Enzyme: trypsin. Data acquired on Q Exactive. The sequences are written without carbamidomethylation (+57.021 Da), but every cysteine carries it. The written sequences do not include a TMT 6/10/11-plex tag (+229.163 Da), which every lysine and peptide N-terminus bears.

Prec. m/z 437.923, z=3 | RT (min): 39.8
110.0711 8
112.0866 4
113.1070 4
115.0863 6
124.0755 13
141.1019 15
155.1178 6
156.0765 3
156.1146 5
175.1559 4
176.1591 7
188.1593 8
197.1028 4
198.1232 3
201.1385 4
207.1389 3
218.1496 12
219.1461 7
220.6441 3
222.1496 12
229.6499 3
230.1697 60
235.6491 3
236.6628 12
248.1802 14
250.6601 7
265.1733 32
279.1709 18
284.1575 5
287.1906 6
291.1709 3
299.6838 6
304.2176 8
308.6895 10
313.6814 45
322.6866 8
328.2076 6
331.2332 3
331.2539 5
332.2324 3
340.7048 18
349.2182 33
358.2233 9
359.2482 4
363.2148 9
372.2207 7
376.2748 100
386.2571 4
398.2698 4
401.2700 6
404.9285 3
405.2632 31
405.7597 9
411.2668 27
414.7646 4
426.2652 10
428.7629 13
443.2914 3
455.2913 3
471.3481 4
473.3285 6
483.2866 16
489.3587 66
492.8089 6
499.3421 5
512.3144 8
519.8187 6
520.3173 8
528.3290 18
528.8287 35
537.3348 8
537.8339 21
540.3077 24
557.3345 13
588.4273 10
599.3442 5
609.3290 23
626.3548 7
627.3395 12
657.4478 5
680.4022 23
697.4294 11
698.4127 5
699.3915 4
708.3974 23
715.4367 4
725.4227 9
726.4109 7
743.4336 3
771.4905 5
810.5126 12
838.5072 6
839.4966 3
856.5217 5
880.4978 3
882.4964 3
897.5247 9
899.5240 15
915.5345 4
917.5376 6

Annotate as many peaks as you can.
112.0866 [immonium R-NH3], 222.1496 [b2²⁺], 230.1697 [tag ion], 250.6601 [b3²⁺], 279.1709 [b4²⁺], 287.1906 [b1], 313.6814 [b5-H3PO4²⁺], 359.2482 [y1-NH3], 363.2148 [b6-H3PO4²⁺], 376.2748 [y1], 405.2632 [precursor-H3PO4³⁺], 426.2652 [b2-NH3], 443.2914 [b2], 471.3481 [y2-H2O], 483.2866 [b3-NH3], 489.3587 [y2], 540.3077 [b4-NH3], 557.3345 [b4], 588.4273 [y3], 626.3548 [b5-H3PO4], 657.4478 [y4-H3PO4], 725.4227 [b6-H3PO4], 771.4905 [y6-H3PO4], 838.5072 [b7-H3PO4]

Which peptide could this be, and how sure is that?
GRGGS[Phospho]VIK
Posterior probability: 0.99
Alternative assignments: none found

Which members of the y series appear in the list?
y1, y2 and y3.

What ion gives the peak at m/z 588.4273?
That's y3 at m/z 588.4273, in other words the last 3 residues (VIK), charge 1+.

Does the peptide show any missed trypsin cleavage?
1 found, after R2.

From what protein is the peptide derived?
Sprouty-related, EVH1 domain-containing protein 2 (SPRED2, Q7Z698), residues 282 to 289.